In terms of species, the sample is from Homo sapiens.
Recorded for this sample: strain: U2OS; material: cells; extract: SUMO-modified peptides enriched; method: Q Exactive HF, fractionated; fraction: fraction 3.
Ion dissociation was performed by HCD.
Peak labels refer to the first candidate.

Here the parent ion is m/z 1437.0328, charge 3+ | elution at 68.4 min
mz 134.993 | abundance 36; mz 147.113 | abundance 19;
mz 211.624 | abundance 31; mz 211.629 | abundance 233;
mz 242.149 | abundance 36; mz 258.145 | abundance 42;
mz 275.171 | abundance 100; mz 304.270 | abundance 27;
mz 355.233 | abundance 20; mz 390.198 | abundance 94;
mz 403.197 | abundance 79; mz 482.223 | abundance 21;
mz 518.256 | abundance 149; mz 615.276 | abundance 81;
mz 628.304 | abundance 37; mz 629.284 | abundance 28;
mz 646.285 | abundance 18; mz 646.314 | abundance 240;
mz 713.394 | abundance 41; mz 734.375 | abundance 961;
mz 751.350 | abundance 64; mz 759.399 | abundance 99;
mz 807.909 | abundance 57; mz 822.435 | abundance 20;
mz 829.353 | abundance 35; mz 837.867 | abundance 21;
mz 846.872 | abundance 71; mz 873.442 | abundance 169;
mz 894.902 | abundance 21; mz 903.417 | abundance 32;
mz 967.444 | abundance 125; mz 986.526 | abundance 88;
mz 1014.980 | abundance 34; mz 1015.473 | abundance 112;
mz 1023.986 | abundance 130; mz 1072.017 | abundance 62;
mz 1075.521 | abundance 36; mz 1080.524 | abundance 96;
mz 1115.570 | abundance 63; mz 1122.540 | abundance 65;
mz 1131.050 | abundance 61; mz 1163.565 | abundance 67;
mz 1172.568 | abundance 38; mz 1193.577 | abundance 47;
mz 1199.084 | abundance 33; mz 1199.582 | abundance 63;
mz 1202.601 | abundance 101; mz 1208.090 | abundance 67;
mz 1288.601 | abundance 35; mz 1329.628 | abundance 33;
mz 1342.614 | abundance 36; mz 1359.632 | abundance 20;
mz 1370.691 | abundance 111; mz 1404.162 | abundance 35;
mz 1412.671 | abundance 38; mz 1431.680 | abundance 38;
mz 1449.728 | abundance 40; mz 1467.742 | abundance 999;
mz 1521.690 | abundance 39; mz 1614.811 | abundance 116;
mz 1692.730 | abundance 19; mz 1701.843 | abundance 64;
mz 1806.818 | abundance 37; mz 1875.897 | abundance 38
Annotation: 147.113: y1, 275.171: y2, 390.198: y3, 518.256: y4, 646.314: y5, 759.399: y6, 873.442: y7, 986.526: y8, 1115.570: y9, 1202.601: y10, 1370.691: y12, 1467.742: y13, 734.375: y13^2, 1614.811: y14, 807.909: y14^2, 1701.843: y15, 1875.897: y17, 258.145: y2-NH3, 628.304: y5-H2O, 629.284: y5-NH3, 1449.728: y13-H2O, 1412.671: b25-H2O^2, 242.149: int. IQ, 355.233: int. IQL, 482.223: int. PPASE
Sequence: C(+57.02)VRIKTESEEAC(+57.02)TEIQLLTTASSSFPPASELNLQQDQK
Confidence: 90%
Other candidates: n/a
PTMs: carbamidomethylation on C1 and carbamidomethylation on C12
Molecular formula: C181H298N50O67S2
Protein match: Lysine-specific demethylase 9 (RSBN1, Q5VWQ0)
Protein positions: 736-773
Taxon: Homo sapiens
Measured neutral mass: 4308.077 Da
Residues whose order the peaks leave open: C1-A21, P27-A28